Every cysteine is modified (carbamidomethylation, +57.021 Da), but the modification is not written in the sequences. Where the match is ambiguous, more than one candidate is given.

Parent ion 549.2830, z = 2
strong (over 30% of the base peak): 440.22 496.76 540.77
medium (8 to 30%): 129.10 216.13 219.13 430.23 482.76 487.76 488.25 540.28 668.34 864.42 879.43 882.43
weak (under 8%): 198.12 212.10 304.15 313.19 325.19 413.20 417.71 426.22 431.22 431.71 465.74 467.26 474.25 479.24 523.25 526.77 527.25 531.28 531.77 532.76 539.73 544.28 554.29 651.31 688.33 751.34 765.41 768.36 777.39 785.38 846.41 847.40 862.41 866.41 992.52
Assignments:
496.76: b10++
540.77: precursor-NH3++
440.22: b9++
879.43: b9+
488.25: b10-NH3++
540.28: precursor-H2O++
668.34: b7+
487.76: b10-H2O++
882.43: y9+
430.23: y4+
216.13: b2+
219.13: y2+
864.42: y9-H2O+
431.71: b9-NH3++
413.20: y4-NH3+
785.38: y8+
554.29: b6+
313.19: b3+
544.28: y5+
212.10: NP internal
992.52: b10+
862.41: b9-NH3+
651.31: b7-NH3+
198.12: b2-H2O+
768.36: y8-NH3+
325.19: PNL internal
527.25: y5-NH3+
467.26: b5+
688.33: y7+
Match: KSPPGSNPNLS - 99%
Modifications: none
Cleavages seen: 8 of 10
Neutral mass: 1096.551 Da
Stretches of unproven order: K1-S2, P8-N9

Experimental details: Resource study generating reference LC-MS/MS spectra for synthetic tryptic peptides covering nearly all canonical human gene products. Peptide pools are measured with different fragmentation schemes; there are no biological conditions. Recorded for this sample: run type: standard. The peptide ions were fragmented by HCD. Source: synthetic peptides.